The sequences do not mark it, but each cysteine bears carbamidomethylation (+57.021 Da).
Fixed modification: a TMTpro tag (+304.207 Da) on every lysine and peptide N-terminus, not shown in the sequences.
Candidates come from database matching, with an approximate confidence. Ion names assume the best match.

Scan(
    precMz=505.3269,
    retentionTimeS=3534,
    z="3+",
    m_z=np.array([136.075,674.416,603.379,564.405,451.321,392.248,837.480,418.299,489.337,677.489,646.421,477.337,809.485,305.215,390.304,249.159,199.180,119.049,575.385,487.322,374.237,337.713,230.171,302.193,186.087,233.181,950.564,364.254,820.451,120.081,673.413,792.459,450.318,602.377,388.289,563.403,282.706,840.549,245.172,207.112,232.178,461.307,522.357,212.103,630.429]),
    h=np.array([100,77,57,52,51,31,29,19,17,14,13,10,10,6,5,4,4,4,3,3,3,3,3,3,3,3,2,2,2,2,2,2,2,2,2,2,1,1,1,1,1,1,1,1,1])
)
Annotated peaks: imm Y at 136.075, internal AN at 186.087, y2++ at 282.706, cleaved tag at 305.215, a1 at 390.304, b1 at 418.299, y1 at 451.321, b2 at 489.337, y2 at 564.405, a3 at 575.385, b3 at 603.379, a4 at 646.421, b4 at 674.416, y3 at 677.489, a5 at 809.485, b5-NH3 at 820.451, b5 at 837.480, y4 at 840.549, b6 at 950.564
Ranked matches:
* IANAYIIK (near certain)
Molecular formula: C59[13C]14H122N12[15N]4O17
Monoisotopic mass: 1512.9525 Da
Matched intensity: 83%
Bond coverage: 7 of 7
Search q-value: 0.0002
Taxon: Homo sapiens
Order not fixed by the main ion series: none

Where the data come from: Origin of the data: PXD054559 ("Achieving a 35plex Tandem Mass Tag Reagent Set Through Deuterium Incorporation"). Taxonomy: Homo sapiens. Conditions of this sample: material: cells. The proteins had been digested by trypsin. Which fragmentation method? HCD.